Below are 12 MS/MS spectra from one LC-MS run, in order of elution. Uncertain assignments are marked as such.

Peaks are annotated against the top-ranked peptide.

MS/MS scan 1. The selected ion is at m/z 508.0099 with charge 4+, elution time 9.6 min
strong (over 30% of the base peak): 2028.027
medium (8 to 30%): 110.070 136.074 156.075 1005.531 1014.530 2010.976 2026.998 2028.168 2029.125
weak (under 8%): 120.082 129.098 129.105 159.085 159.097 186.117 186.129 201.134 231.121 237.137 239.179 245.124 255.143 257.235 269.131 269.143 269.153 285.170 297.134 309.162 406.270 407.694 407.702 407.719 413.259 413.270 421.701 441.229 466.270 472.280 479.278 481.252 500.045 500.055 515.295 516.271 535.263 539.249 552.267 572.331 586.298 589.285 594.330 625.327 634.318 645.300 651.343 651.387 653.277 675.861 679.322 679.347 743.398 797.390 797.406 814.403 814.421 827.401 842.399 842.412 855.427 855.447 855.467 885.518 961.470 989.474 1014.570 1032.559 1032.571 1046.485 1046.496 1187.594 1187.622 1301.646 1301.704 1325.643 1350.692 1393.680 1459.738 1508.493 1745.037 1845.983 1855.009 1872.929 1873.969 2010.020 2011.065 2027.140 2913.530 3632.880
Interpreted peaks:
y1 156.08
y2 255.14
y3 441.23
y7 855.45
y10 1187.62
y10(2+) 594.33
y11 1350.69
y11(2+) 675.86
y15(3+) 634.32
b2 285.17
b3 413.26
b4 516.27
b5 679.32
b6 842.40
b6(2+) 421.70
b7 989.47
b8 1046.49
b15 1873.97
b15(3+) 625.33
y2-18 237.14
y4-17 552.27
a5 651.34
a6 814.40
a7 961.47
imm. H 110.07
imm. F 120.08
imm. Y 136.07
Top hit: QRKCYYFGKGTKQWVH
Match confidence: very strong
Mass error: -2.3 ppm | Backbone bonds with an ion: 12 of 15

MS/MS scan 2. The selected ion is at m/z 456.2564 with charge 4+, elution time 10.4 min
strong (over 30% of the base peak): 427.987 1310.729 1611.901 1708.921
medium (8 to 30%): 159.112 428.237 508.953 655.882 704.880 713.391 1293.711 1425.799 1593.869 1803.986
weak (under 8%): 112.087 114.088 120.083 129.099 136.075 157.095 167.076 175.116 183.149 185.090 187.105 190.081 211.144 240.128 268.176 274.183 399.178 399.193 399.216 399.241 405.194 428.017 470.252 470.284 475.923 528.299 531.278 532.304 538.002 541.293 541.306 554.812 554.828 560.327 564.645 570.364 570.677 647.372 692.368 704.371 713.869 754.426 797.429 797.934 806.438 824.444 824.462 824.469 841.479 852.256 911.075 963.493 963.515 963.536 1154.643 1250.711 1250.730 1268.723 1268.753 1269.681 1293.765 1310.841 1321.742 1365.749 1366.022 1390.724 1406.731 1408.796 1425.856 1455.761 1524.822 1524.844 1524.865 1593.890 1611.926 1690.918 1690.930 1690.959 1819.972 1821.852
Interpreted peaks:
y1 175.12
y2 274.18
y6 841.48
y10 1310.73
y10(2+) 655.88
y11 1425.80
y11(2+) 713.39
y11(3+) 475.92
y12 1524.84
y12(3+) 508.95
y13 1611.90
y13(2+) 806.44
y14 1708.92
y14(4+) 427.99
b2 211.14
b14(2+) 824.44
y4-17 560.33
y8-17(2+) 554.83
y10-17 1293.71
y10-17(2+) 647.37
y11-17 1408.80
y11-18(2+) 704.37
y11-17(2+) 704.88
y12-17(2+) 754.43
y13-18 1593.87
y13-18(2+) 797.43
y13-17(2+) 797.93
y14-18 1690.92
b9-18 963.54
a2 183.15
internal-PS-28 157.10
internal-SV-28 159.11
internal-PS 185.09
internal-SV 187.11
internal-PSVD 399.19
internal-GQKR 470.28
imm. R-17 112.09
imm. F 120.08
imm. Y 136.08
y14(4+) M+1 428.24
Top hit: LPSVDGQKRYTFRVR
Match confidence: strong
Mass error: -2.4 ppm | Backbone bonds with an ion: 8 of 14

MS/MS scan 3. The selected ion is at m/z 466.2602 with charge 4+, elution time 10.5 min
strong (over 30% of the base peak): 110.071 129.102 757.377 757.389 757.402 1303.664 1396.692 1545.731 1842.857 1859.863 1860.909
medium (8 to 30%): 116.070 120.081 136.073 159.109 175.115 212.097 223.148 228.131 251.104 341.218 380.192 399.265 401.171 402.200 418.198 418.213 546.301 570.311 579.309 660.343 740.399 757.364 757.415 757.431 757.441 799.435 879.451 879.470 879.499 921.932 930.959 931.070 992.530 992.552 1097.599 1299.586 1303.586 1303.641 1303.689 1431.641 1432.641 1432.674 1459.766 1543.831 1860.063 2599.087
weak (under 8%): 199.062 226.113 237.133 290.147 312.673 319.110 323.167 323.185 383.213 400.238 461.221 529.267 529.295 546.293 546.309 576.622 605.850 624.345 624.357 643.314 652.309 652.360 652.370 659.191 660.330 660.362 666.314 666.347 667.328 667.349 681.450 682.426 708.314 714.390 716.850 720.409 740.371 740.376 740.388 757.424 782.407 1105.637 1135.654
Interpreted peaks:
y1 175.12
y2 290.15
y3 418.20
y4 546.30
y5 660.34
y6 757.39
y9 1097.60
y10(2+) 605.85
b4 402.20
b7(2+) 383.21
b8 879.47
b9 992.55
b10 1105.64
y3-17 401.17
y4-17 529.27
y5-17 643.31
y6-17 740.37
y15-17(2+) 879.50
b13-17(2+) 714.39
internal-INL 341.22
internal-ELH 380.19
imm. H 110.07
Top hit: SGKELHINLIPNKQDR
Match confidence: very strong
Mass error: -2.8 ppm | Backbone bonds with an ion: 11 of 15

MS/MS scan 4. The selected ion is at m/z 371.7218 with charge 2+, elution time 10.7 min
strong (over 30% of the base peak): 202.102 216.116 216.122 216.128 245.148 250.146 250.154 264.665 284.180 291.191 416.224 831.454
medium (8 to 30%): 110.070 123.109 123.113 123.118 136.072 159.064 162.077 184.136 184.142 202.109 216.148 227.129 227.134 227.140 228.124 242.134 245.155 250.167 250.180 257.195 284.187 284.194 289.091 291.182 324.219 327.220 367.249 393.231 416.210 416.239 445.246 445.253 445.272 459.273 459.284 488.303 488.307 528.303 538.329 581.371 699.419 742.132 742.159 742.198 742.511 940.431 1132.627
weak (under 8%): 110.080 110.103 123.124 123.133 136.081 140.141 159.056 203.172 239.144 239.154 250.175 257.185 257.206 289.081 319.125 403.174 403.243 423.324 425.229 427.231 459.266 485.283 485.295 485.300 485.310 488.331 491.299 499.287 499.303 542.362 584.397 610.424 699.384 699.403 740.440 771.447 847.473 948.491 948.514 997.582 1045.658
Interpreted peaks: none
Top hit: unidentified

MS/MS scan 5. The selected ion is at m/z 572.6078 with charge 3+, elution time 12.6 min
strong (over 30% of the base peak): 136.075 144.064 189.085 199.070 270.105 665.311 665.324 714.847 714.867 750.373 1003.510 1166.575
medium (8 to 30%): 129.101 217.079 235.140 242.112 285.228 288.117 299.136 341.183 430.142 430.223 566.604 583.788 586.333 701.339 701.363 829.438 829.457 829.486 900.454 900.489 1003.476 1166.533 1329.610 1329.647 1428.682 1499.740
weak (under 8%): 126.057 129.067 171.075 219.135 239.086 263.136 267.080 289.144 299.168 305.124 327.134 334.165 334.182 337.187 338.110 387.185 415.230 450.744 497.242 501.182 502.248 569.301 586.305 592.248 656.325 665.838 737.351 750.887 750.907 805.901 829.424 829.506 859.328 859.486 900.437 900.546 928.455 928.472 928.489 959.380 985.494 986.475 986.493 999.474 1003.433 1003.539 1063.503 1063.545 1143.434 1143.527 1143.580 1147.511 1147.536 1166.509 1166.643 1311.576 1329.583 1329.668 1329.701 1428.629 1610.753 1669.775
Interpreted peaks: none
Top hit: no confident match

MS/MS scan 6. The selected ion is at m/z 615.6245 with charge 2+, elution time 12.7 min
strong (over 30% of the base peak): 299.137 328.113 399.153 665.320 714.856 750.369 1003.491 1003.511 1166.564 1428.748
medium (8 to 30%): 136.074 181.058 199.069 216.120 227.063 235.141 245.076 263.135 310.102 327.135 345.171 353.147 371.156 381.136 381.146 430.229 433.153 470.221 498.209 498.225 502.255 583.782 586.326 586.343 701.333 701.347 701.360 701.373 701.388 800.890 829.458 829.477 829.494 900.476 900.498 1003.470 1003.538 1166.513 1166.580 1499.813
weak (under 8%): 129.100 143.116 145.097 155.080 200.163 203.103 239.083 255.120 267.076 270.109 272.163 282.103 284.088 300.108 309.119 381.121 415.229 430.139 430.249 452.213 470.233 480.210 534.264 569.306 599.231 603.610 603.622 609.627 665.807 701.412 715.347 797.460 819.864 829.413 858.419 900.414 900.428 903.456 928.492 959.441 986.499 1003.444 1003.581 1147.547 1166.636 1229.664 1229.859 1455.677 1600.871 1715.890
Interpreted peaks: none
Top hit: unidentified

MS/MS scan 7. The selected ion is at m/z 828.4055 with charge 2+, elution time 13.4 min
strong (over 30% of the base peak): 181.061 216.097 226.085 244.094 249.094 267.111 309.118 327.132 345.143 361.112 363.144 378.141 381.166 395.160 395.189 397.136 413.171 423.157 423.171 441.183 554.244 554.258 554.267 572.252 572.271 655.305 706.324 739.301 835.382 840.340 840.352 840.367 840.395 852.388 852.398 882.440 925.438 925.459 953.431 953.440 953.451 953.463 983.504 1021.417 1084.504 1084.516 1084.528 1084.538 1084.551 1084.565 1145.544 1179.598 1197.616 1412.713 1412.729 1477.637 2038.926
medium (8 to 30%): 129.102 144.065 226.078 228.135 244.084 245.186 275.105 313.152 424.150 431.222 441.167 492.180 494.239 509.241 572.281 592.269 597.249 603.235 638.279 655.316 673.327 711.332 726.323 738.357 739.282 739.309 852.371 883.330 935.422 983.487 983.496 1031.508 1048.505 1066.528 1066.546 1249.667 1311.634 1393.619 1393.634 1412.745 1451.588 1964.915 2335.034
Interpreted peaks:
y2 245.19
y7 882.44
y8 983.49
y9 1084.53
y10 1197.62
y12 1412.71
b2 244.09
b3 345.14
b5 572.27
b6 673.33
b12(2+) 706.32
y9-18 1066.53
y10-18 1179.60
b2-18 226.09
b3-18 327.13
b4-18 441.18
b5-18 554.26
b6-18 655.31
b12-18 1393.62
a2 216.10
internal-HENI 494.24
Top hit: ENTNLTTQEHENII
Match confidence: very strong
Mass error: +10.0 ppm | Backbone bonds with an ion: 7 of 13

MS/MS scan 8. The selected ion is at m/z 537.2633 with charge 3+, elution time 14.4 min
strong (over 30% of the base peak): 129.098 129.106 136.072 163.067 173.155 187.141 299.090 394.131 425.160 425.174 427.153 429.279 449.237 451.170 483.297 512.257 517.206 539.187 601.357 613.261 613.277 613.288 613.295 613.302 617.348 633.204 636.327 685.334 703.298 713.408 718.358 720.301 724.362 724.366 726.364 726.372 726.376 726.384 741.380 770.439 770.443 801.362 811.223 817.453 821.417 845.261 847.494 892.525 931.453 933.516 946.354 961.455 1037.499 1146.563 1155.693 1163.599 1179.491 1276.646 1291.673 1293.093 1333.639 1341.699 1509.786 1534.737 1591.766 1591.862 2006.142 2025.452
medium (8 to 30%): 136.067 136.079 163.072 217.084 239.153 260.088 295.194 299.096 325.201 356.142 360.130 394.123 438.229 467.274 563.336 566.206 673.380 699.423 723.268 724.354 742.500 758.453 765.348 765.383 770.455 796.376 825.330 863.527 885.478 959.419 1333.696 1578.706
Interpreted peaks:
y2 163.07
b6 699.42
b7 770.44
b8 933.52
b8(2+) 467.27
b10 1163.60
b11 1276.65
b12 1333.64
b13(2+) 724.35
b14 1534.74
y3-17 260.09
b10-17 1146.56
Top hit: LQKLDTAYDDLGNSG
Match confidence: strong
Mass error: +3.1 ppm | Backbone bonds with an ion: 8 of 14

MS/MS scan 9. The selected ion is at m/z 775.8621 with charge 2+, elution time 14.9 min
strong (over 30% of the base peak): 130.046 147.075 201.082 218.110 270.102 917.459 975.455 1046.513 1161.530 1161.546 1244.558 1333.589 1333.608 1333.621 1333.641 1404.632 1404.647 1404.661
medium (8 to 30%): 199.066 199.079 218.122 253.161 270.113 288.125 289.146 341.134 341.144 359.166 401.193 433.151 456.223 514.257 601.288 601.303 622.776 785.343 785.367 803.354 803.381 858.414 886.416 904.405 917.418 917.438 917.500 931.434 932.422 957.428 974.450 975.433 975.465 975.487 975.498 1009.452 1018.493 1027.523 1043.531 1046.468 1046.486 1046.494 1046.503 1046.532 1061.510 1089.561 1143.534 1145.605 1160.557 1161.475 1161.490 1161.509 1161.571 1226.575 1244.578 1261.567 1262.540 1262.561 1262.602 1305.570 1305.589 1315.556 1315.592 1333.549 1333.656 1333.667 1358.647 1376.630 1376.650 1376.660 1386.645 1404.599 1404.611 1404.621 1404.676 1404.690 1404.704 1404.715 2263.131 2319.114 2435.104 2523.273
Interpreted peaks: none
Top hit: unknown

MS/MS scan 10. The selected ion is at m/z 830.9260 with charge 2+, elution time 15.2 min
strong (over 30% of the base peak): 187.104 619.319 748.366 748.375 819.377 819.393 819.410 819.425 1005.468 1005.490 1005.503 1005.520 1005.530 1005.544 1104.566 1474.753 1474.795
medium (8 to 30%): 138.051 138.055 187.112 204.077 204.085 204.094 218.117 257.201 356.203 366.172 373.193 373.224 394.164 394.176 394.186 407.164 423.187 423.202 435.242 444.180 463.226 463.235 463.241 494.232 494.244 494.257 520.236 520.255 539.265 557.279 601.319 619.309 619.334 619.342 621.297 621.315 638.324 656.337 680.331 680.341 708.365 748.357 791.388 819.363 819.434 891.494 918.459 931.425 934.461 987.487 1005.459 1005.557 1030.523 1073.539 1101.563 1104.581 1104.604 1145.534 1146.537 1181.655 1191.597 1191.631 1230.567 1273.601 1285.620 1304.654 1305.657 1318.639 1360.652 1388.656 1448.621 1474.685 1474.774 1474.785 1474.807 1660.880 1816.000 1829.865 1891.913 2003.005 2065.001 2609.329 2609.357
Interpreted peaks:
y2 187.10
y7 680.34
y10 1005.50
y11 1104.57
y12 1191.60
y13 1305.66
b3 356.20
b5 557.28
b6 656.34
b14 1474.75
y10-18 987.49
y10-18(2+) 494.24
y14-18(2+) 708.37
b5-18 539.27
b6-18 638.32
b10-17 1101.56
Top hit: LNQNSVPDIHGVEAPA
Match confidence: strong
Mass error: +9.5 ppm | Backbone bonds with an ion: 6 of 15

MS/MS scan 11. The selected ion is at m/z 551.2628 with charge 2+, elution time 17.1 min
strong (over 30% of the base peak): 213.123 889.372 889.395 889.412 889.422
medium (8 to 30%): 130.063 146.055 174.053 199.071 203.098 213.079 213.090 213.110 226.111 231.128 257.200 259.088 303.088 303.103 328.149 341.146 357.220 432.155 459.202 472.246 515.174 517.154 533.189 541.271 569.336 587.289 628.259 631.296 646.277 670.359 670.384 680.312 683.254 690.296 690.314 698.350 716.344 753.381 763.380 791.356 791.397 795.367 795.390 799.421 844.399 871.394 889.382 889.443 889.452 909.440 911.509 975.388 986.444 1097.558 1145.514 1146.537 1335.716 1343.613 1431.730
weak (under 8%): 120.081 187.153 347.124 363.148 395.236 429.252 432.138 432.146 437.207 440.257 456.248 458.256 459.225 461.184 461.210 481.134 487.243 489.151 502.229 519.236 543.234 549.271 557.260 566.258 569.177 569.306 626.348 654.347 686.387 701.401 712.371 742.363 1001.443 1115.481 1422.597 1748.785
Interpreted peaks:
y2 213.12
y3 328.15
y4 456.25
y5 569.34
y6 670.38
y7 799.42
b1 174.05
b2 303.10
b3 432.15
b4 533.19
b5 646.28
b7 889.40
b8 986.44
b4-18 515.17
b5-18 628.26
b7-18 871.39
internal-IKD 357.22
internal-TIKD 458.26
Top hit: (ac)-MEETIKDPP
Match confidence: very strong
Mass error: +4.6 ppm | Backbone bonds with an ion: 8 of 8

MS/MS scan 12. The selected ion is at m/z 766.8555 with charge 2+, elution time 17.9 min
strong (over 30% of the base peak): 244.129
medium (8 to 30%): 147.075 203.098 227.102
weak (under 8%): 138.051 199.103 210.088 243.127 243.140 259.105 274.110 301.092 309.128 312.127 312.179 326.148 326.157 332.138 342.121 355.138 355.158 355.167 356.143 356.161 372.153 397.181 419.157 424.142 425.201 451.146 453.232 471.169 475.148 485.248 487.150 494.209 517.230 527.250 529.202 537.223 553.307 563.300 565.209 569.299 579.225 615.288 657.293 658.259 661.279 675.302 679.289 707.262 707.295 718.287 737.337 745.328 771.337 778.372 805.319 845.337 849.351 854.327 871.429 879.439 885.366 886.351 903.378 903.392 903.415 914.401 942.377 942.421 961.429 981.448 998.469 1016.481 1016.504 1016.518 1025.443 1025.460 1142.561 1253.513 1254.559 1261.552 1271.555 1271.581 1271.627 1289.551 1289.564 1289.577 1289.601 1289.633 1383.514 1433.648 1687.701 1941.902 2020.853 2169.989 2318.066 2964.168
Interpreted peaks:
y1 147.08
y2 244.13
y5 517.23
y7 745.33
y9 961.43
b2 243.14
b5 485.25
b7 675.30
b9 903.39
b10 1016.48
b13 1289.56
y2-17 227.10
y3-18 355.16
y3-17 356.14
b4-17 397.18
b7-17 658.26
b8-17 771.34
b9-18 885.37
b9-17 886.35
b10-18 998.47
b13-18 1271.56
internal-ENGA 372.15
internal-SCID 419.16
Top hit: IENGASCIDISGEPQ
Match confidence: very strong
Mass error: +9.1 ppm | Backbone bonds with an ion: 9 of 14

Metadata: Origin (species): Homo sapiens. The spectra come from peptides that were not subjected to protease digestion. What were the spectra measured on? TripleTOF 5600.